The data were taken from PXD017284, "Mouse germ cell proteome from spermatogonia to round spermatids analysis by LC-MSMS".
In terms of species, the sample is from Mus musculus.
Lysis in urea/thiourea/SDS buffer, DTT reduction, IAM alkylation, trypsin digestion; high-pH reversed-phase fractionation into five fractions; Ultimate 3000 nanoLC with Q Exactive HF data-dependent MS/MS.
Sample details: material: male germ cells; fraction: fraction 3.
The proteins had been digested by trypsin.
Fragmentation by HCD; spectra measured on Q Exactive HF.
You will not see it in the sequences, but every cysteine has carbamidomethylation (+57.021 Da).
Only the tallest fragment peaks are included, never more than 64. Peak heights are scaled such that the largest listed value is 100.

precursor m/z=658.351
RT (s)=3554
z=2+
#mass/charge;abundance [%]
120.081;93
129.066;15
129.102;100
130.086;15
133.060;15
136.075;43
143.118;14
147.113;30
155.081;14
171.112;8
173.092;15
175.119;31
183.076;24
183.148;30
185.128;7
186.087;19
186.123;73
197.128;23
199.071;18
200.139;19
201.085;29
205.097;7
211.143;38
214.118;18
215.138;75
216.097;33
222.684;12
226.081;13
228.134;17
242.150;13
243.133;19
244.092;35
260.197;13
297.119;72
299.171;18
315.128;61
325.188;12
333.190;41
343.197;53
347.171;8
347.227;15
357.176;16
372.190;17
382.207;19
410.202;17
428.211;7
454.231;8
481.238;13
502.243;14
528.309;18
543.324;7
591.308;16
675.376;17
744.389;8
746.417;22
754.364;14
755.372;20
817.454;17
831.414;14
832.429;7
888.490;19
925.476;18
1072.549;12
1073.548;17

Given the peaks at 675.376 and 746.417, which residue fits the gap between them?
The distance between the peaks is 71.041, which fits the residue mass of alanine (A), 71.037.

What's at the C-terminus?
Asparagine, N.

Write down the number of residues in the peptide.
The peptide has 13 residues.

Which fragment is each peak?
120.081 -> immonium F | 297.119 -> b3-H2O | 315.128 -> b3 | 343.197 -> y3 | 333.190 -> FGK internal | 201.085 -> b2 | 183.076 -> b2-H2O | 746.417 -> y7 | 888.490 -> y9 | 299.171 -> ANL internal | 528.309 -> y5 | 214.118 -> AAA internal | 228.134 -> y2-H2O | 675.376 -> y6 | 817.454 -> y8 | 410.202 -> b4-H2O | 133.060 -> y1 | 173.092 -> a2 | 481.238 -> b5-H2O | 325.188 -> y3-H2O | 347.171 -> AAFG internal | 428.211 -> b4

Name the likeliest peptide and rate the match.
{"EANLAAAFGKPIN": "99%"}

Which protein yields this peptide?
Dihydrolipoyl dehydrogenase, mitochondrial (Dld, O08749), residues 496 to 508.

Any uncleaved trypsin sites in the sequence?
There are none.